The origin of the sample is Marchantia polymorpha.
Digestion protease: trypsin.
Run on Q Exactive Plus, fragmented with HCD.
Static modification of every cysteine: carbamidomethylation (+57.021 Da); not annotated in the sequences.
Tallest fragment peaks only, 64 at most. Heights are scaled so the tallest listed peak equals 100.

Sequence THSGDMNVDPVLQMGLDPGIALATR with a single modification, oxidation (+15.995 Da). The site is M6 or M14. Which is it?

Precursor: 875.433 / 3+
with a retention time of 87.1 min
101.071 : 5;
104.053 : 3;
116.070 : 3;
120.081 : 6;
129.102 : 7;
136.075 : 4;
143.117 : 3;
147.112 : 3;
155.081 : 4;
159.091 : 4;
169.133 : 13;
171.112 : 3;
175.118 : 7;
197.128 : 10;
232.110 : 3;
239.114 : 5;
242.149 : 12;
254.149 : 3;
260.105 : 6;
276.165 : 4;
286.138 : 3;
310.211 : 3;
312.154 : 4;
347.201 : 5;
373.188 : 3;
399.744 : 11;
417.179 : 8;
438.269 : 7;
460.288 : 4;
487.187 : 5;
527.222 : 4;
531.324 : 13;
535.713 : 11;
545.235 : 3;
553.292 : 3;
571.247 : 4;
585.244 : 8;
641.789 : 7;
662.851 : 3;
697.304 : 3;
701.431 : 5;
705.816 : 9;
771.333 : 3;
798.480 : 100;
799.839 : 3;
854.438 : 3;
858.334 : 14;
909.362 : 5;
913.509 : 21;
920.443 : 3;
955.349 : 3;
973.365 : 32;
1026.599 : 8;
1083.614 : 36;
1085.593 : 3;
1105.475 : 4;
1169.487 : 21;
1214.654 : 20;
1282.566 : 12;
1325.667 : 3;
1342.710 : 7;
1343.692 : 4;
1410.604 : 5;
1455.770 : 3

THSGDM[+15.9949]NVDPVLQMGLDPGIALATR, with M6 as the site. The site that agrees with b9 at 973.365, b11 at 1169.487 and y12 at 1214.654 is M6 and not M14.

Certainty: 99%
Matched peaks: 101.071: imm(Q), 104.053: imm(M), 143.117: internal GL-CO, 155.081: internal PG, 169.133: internal PV-CO, 171.112: internal GL, 175.118: y1, 197.128: internal PV, 232.110: internal QM-CO, 239.114: b2, 242.149: internal LQ, 260.105: internal QM, 276.165: y2, 286.138: internal GLD, 310.211: internal PVL, 312.154: internal VDP, 347.201: y3, 373.188: internal LQM, 399.744: y8 2+, 417.179: internal MGLD, 438.269: internal PVLQ, 460.288: y4, 487.187: b9 2+, 531.324: y5, 535.713: b10 2+, 585.244: b11 2+, 641.789: b12 2+, 662.851: y13-H2O 2+, 697.304: b13-NH3 2+, 701.431: y7, 705.816: b13 2+, 771.333: b14 2+, 798.480: y8, 799.839: b15 2+, 858.334: b8, 909.362: b9-CH4SO, 913.509: y9, 955.349: b9-H2O, 973.365: b9, 1026.599: y10, 1083.614: y11, 1169.487: b11, 1214.654: y12, 1282.566: b12, 1325.667: y13-NH3, 1342.710: y13